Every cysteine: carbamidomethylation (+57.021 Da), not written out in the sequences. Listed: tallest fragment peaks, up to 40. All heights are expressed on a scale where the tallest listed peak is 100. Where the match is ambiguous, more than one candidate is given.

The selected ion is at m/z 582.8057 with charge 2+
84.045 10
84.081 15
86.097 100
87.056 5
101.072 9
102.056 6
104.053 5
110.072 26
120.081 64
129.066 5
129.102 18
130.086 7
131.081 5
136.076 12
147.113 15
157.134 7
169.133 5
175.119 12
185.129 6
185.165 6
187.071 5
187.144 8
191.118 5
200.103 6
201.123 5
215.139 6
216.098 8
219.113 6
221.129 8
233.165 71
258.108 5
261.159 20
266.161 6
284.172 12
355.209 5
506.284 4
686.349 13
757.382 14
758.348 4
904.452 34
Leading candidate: FIFATTEAHK - 99%
Elemental formula: C55H81N13O15
Precursor mass error: -0.6 ppm
Cleavages seen: 6 of 9
Species: Myxococcus xanthus
Observed mass: 1163.597 Da
Fragment ions:
84.045  immonium E-H2O
84.081  immonium K-NH3
86.097  immonium L/I
102.056  immonium E
110.072  immonium H
120.081  immonium F
129.102  y1-H2O
130.086  y1-NH3
147.113  y1
191.118  internal FA-CO
219.113  internal FA
233.165  a2
261.159  b2
266.161  y2-H2O
284.172  y2
355.209  y3
686.349  y6
757.382  y7
904.452  y8

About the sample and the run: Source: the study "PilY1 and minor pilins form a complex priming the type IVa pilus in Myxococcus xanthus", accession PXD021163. Species of origin: Myxococcus xanthus DK 1622. Conditions of this sample: strain: DK1622 derivative. Peptides were generated by digestion with trypsin. Measured on Q Exactive.